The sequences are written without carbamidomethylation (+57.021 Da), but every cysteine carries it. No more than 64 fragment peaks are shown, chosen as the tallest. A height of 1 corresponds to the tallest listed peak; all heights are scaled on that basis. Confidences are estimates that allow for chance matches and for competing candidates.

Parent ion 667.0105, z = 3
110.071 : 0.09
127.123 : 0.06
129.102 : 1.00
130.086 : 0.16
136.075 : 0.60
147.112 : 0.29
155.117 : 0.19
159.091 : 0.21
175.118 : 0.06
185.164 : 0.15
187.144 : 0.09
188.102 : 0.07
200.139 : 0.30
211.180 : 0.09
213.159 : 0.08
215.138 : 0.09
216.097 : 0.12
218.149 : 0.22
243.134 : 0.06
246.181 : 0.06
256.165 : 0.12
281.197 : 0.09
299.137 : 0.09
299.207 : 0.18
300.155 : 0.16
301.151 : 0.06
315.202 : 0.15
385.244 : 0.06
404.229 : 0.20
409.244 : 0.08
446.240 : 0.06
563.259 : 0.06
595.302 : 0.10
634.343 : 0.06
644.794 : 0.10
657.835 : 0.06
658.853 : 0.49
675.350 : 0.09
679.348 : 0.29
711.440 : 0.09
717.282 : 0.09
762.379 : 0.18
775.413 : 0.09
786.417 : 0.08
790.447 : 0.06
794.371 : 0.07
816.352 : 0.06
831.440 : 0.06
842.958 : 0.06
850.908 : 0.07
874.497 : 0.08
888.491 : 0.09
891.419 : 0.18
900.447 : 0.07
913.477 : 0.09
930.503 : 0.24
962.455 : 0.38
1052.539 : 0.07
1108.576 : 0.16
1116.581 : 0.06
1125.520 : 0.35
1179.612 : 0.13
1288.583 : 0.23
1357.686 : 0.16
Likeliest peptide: AKVIEGLYYAESHEYVK, secure, 99%
Modifications: none
Formula: C93H139N21O28
Explained intensity: 51%
Cleavages seen: 12 of 16
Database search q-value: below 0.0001
Stretches of unproven order: A1-K2, E5-L7, H13-E14
Annotated peaks: 110.071 H immonium, 129.102 y1-H2O, 130.086 y1-NH3, 136.075 Y immonium, 147.112 y1, 200.139 b2, 246.181 y2, 281.197 b3-H2O, 299.207 b3, 300.155 IEG internal, 409.244 y3, 563.259 y9++, 644.794 y10++, 675.350 y5, 711.440 b7, 762.379 y6, 794.371 y13++, 850.908 y14++, 874.497 b8, 891.419 y7, 900.447 y15++, 962.455 y8, 1125.520 y9, 1288.583 y10

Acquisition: The sample originates from Prevotella intermedia ATCC 25611 = DSM 20706. Sample conditions: strain: ATCC 25611; medium: brain-heart infusion and tryptic soy broth with hemin, vitamin K and cysteine; time: 24 h growth. Protease: trypsin. Data acquired on Orbitrap Fusion Lumos.